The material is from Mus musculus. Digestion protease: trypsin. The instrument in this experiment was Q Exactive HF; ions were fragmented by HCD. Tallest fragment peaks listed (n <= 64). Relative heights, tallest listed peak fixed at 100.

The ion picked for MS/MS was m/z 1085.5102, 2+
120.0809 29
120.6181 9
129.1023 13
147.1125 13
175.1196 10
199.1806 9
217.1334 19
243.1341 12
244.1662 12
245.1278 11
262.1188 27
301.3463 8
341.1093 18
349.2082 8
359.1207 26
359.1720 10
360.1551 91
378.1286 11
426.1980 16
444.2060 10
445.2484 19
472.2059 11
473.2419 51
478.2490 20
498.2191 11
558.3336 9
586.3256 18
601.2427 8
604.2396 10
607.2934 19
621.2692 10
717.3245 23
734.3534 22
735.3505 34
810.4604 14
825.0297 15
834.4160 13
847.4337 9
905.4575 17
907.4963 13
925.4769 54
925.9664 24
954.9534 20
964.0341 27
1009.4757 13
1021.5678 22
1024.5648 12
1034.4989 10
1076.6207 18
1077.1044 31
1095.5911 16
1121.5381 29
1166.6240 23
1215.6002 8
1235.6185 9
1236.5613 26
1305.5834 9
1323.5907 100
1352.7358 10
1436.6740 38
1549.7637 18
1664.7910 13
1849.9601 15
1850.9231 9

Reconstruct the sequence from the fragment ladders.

The precursor ion at m/z 1085.5102 carries charge 2+, so its neutral mass is 2169.006 Da.

Series: y; read from: C-terminus; start: water plus a proton (19.018):
y1 147.1125: +128.0947 = K
y3 349.2082: +202.0957 = a gap (could be A + M, or C + V, or T + T, in either order)
y4 478.2490: +129.0408 = E
y5 607.2934: +129.0444 = E
y6 735.3505: +128.0571 = Q
y7 834.4160: +99.0655 = V
y8 905.4575: +71.0415 = A
y9 1034.4989: +129.0414 = E
y10 1121.5381: +87.0392 = S
y11 1236.5613: +115.0232 = D
y12 1323.5907: +87.0294 = S
y13 1436.6740: +113.0833 = L/I
y14 1549.7637: +113.0897 = L/I
y15 1664.7910: +115.0273 = D
Last y ion to whole peptide (MH+): 505.22 = a stretch that the mass alone does not identify

With a proton (1.007) as the starting point, the b ladder from the N-terminus reads:
b2 262.1188: +261.1115 = a gap (could be F + N, in either order)
b3 359.1720: +97.0532 = P
b5 621.2692: +262.0972 = a gap (could be D + F, or M + M, in either order)
b6 734.3534: +113.0842 = L/I
b7 847.4337: +113.0803 = L/I

Joining the ladders at b 359.1720 and y 1664.7910: 147.06 = F

Putting the steps together: <261.1115>PFDLLSDSEAVQEE<202.0957>K. This is not a full sequence. Mass does not tell L from I, so L stands for either.

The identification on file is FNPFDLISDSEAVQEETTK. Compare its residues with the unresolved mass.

The gap of 261.1115 is FN, calculated 261.111.
The gap of 202.0957 is TT, calculated 202.095.
Total: 2169.011 Da calculated, 2169.006 Da from the precursor.

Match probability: 99%
Peak labels:
* 120.0809 = imm(F)
* 129.1023 = y1-H2O
* 147.1125 = y1
* 217.1334 = int. PF-CO
* 245.1278 = int. PF
* 262.1188 = b2
* 349.2082 = y3
* 359.1720 = b3
* 360.1551 = int. PFD
* 473.2419 = int. PFDL
* 478.2490 = y4
* 586.3256 = int. PFDLI
* 604.2396 = b5-NH3
* 607.2934 = y5
* 621.2692 = b5
* 717.3245 = b6-NH3
* 734.3534 = b6
* 735.3505 = y6
* 834.4160 = y7
* 847.4337 = b7
* 905.4575 = y8
* 954.9534 = y17++
* 1034.4989 = y9
* 1121.5381 = y10
* 1236.5613 = y11
* 1305.5834 = y12-H2O
* 1323.5907 = y12
* 1436.6740 = y13
* 1549.7637 = y14
* 1664.7910 = y15